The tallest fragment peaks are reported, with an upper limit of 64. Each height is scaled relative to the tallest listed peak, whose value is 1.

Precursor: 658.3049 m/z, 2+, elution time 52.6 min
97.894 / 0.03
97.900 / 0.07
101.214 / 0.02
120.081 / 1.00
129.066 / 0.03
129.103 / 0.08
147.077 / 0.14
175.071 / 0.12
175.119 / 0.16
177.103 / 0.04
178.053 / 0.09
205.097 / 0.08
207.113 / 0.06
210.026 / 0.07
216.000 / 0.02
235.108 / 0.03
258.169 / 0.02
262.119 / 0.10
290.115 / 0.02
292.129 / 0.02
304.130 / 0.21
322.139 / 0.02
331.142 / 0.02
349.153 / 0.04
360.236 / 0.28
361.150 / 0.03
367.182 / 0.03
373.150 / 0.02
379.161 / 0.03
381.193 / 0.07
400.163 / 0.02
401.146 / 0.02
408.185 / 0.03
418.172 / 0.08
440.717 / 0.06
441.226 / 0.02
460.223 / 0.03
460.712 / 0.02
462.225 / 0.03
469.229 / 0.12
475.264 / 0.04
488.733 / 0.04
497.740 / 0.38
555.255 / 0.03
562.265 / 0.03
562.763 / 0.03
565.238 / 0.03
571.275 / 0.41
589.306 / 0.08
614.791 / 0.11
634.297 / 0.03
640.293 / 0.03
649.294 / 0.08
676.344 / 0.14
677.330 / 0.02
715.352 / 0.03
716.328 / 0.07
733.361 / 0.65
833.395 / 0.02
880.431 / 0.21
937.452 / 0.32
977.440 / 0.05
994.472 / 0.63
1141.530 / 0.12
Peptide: SSFGGFGSNDGKR
Assignment confidence: 99%
Alternative assignments: nothing close
Modifications: none
Calculated mass: 1314.5953 Da
Share of listed intensity explained: 85%
Measured neutral mass: 1314.595 Da
Assigned peaks:
175.119 → y(1)
360.236 → y(3)
475.264 → y(4)
589.306 → y(5)
676.344 → y(6)
733.361 → y(7)
367.182 → y(7)++
880.431 → y(8)
440.717 → y(8)++
937.452 → y(9)
469.229 → y(9)++
994.472 → y(10)
497.740 → y(10)++
571.275 → y(11)++
614.791 → y(12)++
175.071 → b(2)
322.139 → b(3)
379.161 → b(4)
715.352 → y(7)-H2O
716.328 → y(7)-NH3
460.223 → y(9)-H2O++
460.712 → y(9)-NH3++
977.440 → y(10)-NH3
488.733 → y(10)-H2O++
562.265 → y(11)-H2O++
562.763 → y(11)-NH3++
304.130 → b(3)-H2O
361.150 → b(4)-H2O
418.172 → b(5)-H2O
565.238 → b(6)-H2O
147.077 → a(2)
177.103 → int(FG-CO)
205.097 → int(FG)
207.113 → int(SF-CO)
235.108 → int(SF)
262.119 → int(FGG)
292.129 → int(SFG)
349.153 → int(SFGG)
120.081 → Imm-F

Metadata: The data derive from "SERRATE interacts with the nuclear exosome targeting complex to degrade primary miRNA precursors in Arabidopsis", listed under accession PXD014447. The origin of the sample is Arabidopsis thaliana. Digestion of the proteins employed trypsin. The mass spectrometer was Q Exactive.